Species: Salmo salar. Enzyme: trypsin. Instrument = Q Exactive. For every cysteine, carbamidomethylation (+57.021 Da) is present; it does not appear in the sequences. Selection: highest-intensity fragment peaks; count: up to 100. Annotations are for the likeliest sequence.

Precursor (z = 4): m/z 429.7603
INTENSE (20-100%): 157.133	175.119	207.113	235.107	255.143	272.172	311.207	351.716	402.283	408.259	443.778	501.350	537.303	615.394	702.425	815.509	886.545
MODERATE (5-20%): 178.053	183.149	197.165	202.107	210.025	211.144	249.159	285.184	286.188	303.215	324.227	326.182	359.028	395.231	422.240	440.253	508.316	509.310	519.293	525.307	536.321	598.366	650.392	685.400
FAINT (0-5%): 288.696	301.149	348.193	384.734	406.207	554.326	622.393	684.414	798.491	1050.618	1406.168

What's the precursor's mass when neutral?
1715.012 Da [(m/z − 1.00728) × 4].

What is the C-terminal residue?
That is arginine (R).

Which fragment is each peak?
y1 at 175.119 | internal-PI-CO at 183.149 | internal-YA-CO at 207.113 | internal-PI at 211.144 | internal-YA at 235.107 | y2-NH3 at 286.188 | internal-SNV at 301.149 | y2 at 303.215 | internal-PIL at 324.227 | b3-H2O at 326.182 | internal-LYA at 348.193 | y6²⁺ at 351.716 | y3 at 402.283 | y7²⁺ at 408.259 | y8²⁺ at 443.778 | y4 at 501.350 | y9²⁺ at 525.307 | b5-H2O at 536.321 | b5-NH3 at 537.303 | b5 at 554.326 | y5-NH3 at 598.366 | y5 at 615.394 | b6-NH3 at 650.392 | y6-H2O at 684.414 | y6-NH3 at 685.400 | y6 at 702.425 | y7-NH3 at 798.491 | y7 at 815.509 | y8 at 886.545

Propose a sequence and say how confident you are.
#1 QSKPILYALSNVVKR (99%)

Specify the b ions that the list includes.
b5.